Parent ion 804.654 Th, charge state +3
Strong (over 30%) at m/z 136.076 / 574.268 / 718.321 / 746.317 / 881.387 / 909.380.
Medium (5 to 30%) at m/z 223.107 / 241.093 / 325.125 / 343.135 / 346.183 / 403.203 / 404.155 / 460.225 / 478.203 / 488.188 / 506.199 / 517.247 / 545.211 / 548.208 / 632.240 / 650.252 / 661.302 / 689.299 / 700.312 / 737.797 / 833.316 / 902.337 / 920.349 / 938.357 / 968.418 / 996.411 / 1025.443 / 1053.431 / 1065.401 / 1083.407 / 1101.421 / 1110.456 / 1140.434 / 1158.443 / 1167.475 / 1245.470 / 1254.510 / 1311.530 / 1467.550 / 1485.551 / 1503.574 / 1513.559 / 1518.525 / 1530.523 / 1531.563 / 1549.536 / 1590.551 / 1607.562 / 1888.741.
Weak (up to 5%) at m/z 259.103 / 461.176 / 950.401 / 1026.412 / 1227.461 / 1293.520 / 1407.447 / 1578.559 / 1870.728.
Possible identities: {"GGGGGGYGSGGSSYGSGGGS[+27.9949]YGSGGGGGGGR": "80%", "GGGGGGYGSGGSSYGSGGGSYGS[+27.9949]GGGGGGGR": "5%", "anything else": "15%"}
The doubt is over which residue is modified.
Protein match: Keratin, type II cytoskeletal 1 (KRT1, P04264) | Precursor neutral mass: 2410.940 Da
Interpreted peaks under the best match: y10 = 718.321, y8 = 574.268, imm. Y = 136.076, y11 = 881.387, y17 = 1311.530, y9 = 661.302, y7 = 517.247, b7-H2O = 488.188, b13-H2O = 920.349, y15 = 1167.475, b14-H2O = 1083.407, y13 = 1053.431, y6 = 460.225, y14 = 1110.456, y12 = 996.411, y10-H2O = 700.312, b9-H2O = 632.240, y16 = 1254.510, b20-H2O = 1513.559, b13 = 938.357, a7 = 478.203, b14 = 1101.421, b8-H2O = 545.211, y5 = 403.203, b15-H2O = 1140.434, b7 = 506.199, b12-H2O = 833.316, y24-H2O = 1888.741, b15 = 1158.443, b6 = 343.135, b6-H2O = 325.125, a20 = 1503.574, b20 = 1531.563, b16 = 1245.470, y4 = 346.183, y18(2+) = 737.797, b9 = 650.252, y17-H2O = 1293.520, internal GSGG = 259.103, y25-H2O(2+) = 1026.412, b16-H2O = 1227.461

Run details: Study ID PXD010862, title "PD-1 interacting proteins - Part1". Sample from Mus musculus. The study identifies proteins interacting with the coinhibitory receptor PD-1 in primary mouse CD4+ effector T cells by affinity purification of endogenously Twin-Strep-tagged PD-1 followed by mass spectrometry. Cells from PD-1-OST knock-in mice and from wild-type control mice were left unstimulated or treated with pervanadate for 2, 5 or 15 min, in three independent biological replicates. Recorded for this sample: material: CD4+ effector T cells; extract: Strep-Tactin affinity purification of PD-1 complexes. enzyme=trypsin. The data come from Orbitrap Fusion Lumos. Fragments with a clear isotope pattern were recalculated as singly charged ions.